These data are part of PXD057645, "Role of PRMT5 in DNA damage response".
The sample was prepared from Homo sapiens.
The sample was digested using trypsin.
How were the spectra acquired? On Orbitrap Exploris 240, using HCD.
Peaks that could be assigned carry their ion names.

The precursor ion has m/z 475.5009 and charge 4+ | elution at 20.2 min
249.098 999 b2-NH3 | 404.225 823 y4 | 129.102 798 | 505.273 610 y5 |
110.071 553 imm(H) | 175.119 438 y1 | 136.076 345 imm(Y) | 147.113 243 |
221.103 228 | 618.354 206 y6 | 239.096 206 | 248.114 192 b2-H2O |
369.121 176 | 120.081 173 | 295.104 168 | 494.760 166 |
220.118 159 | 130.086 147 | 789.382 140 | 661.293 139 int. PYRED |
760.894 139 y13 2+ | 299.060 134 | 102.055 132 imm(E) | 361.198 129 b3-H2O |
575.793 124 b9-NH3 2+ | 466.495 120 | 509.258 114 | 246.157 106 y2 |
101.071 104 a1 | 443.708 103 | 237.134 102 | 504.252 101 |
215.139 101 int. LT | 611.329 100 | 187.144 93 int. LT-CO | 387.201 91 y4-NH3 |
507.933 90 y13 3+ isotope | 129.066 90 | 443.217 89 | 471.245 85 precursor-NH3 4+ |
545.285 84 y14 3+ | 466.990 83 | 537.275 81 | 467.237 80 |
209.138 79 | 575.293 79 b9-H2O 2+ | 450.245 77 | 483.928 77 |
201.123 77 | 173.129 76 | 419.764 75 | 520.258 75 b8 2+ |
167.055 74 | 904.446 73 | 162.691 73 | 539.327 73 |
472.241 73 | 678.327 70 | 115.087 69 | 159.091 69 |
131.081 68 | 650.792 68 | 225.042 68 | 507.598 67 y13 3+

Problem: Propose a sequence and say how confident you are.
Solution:
1) QHIPYREDKNLTGTAR, probability 0.99

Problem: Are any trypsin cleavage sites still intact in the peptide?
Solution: Number missed: 2, directly after R6 and K9.

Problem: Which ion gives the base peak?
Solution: Ion: b2-NH3. m/z: 249.098. Corresponds to the first 2 residues (QH), charge 1+ after loss of ammonia.